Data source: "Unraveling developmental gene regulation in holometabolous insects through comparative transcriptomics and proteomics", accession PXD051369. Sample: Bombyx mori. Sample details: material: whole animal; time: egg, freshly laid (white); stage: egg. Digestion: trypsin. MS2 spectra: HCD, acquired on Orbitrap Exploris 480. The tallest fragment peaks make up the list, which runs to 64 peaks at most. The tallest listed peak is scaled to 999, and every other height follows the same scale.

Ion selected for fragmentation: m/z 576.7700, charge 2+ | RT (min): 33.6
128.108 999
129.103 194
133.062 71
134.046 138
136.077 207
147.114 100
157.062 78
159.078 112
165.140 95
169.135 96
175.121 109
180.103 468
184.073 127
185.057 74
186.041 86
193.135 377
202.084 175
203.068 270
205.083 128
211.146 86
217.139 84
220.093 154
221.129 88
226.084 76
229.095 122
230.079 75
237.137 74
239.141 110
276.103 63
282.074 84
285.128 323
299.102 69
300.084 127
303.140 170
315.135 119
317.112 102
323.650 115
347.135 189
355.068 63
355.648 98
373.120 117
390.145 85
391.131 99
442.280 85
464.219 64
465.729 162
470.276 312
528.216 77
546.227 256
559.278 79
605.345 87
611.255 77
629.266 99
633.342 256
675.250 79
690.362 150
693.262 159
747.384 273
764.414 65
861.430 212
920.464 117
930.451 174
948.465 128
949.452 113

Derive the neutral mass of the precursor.
The m/z less the proton mass (1.00728), all multiplied by 2, is 1151.525 Da.

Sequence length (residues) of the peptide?
Its length is 11 residues.

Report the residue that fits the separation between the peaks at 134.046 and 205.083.
The spacing of 71.037 matches alanine (A), whose residue mass is 71.037.

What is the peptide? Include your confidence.
1. DRVVYGGNSAD (confidence 0.99)

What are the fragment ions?
- y1, 134.046
- y2, 205.083
- b4, 470.276
- b5, 633.342
- b6, 690.362
- b7, 747.384
- b8, 861.430
- b9, 948.465
- b9-H2O, 930.451
- b9-H2O 2+, 465.729
- a4, 442.280
- a5, 605.345
- a9, 920.464
- internal GGN, 229.095
- imm(Y), 136.077

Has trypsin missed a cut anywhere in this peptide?
Yes: after R2 (1 in all).

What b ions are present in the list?
b4, b5, b6, b7, b8 and b9.